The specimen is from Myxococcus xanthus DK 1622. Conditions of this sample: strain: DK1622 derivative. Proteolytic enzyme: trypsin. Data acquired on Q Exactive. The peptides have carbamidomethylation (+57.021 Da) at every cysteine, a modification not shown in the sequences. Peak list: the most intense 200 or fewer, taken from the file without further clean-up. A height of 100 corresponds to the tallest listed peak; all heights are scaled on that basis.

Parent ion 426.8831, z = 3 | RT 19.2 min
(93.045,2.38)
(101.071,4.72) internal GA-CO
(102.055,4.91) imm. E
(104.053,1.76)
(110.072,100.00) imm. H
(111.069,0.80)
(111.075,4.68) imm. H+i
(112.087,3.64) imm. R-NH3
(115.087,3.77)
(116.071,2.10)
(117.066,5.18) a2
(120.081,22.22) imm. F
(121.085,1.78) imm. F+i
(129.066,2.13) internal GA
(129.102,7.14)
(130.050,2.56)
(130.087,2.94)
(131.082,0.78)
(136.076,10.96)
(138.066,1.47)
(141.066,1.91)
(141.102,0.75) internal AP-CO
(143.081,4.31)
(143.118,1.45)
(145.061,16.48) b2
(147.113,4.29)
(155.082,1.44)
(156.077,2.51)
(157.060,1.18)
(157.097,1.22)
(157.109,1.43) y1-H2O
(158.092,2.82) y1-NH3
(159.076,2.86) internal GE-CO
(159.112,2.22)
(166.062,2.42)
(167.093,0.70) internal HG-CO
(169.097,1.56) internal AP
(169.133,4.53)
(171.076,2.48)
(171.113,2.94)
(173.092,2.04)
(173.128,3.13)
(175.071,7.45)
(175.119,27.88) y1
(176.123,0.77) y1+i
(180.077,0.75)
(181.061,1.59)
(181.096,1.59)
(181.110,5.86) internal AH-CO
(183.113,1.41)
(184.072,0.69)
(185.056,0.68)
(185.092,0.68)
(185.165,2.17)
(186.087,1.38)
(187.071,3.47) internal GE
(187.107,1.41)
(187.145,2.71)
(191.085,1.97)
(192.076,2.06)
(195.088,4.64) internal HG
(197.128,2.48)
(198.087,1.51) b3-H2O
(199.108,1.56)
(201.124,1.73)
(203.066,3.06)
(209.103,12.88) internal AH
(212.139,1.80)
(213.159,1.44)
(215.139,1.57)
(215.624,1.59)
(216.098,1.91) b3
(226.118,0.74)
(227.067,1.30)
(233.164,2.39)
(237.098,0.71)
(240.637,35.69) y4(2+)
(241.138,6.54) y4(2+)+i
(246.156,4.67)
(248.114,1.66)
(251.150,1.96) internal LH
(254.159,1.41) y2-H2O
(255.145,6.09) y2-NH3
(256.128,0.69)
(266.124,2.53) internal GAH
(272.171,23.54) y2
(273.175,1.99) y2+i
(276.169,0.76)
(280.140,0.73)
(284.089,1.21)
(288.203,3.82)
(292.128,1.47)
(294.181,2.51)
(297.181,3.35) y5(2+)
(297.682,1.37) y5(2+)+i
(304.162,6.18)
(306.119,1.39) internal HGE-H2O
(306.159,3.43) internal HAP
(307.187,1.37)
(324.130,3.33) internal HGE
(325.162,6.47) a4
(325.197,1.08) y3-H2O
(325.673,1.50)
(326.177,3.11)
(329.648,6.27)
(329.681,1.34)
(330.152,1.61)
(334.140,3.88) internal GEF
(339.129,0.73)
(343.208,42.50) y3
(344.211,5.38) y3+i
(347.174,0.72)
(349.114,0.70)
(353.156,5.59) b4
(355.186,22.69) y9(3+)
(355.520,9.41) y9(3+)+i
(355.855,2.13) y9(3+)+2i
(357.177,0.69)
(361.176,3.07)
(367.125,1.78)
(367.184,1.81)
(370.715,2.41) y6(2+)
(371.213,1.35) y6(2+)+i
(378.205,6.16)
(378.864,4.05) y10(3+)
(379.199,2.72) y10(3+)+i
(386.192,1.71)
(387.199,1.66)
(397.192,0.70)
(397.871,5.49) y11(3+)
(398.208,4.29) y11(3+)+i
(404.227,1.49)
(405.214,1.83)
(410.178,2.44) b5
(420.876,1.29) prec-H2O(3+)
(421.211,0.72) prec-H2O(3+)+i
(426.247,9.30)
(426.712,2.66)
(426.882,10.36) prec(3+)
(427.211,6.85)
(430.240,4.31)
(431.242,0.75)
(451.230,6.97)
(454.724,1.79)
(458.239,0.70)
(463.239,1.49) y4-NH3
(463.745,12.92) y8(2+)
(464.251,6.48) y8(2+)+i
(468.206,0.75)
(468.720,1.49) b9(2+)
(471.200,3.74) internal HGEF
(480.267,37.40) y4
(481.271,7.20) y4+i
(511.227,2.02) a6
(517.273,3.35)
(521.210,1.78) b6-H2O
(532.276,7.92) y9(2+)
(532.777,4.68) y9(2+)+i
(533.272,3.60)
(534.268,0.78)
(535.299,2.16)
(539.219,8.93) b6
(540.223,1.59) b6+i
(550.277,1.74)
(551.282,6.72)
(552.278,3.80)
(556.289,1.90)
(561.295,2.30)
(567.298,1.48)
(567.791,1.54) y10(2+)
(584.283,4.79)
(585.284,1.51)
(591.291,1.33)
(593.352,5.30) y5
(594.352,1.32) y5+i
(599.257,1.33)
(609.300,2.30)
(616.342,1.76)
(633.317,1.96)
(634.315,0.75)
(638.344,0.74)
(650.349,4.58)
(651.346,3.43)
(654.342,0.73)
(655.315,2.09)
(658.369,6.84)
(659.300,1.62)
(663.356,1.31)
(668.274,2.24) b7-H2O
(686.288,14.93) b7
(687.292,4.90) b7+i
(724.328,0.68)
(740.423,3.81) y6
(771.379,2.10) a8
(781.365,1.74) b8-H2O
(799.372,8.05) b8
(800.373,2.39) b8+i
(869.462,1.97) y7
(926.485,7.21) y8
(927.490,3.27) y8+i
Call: SGAHGEFLHAPR
Posterior probability: 99%
PTMs: none
Formula: C56H83N19O16
Calculated monoisotopic mass: 1277.6265 Da
Error: +0.7 ppm
Share of listed intensity explained: 69%
Backbone bonds with an ion: 11 of 11
From protein: M18 family aminopeptidase (MXAN_2382, Q1D9S1)
Organism: Myxococcus xanthus